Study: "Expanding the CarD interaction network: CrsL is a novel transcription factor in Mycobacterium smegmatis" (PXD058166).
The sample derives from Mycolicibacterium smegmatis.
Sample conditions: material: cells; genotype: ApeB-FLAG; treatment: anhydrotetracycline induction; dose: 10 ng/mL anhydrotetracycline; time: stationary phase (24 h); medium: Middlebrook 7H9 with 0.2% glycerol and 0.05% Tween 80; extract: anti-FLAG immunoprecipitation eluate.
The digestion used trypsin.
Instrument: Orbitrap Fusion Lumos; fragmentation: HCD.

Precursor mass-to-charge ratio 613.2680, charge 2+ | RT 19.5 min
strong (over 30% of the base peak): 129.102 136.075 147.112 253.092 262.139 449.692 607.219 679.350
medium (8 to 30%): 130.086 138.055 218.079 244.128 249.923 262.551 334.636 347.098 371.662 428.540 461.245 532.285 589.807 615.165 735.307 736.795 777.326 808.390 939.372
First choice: ADC(+57.02)AEFAASGAR (fairly high, 90%)
Molecular formula: C49H76N16O19S; Error: +1.7 ppm; Precursor neutral mass: 1224.521 Da
Peak annotations: 461.245 y5, 532.285 y6, 679.350 y7, 808.390 y8, 347.098 b3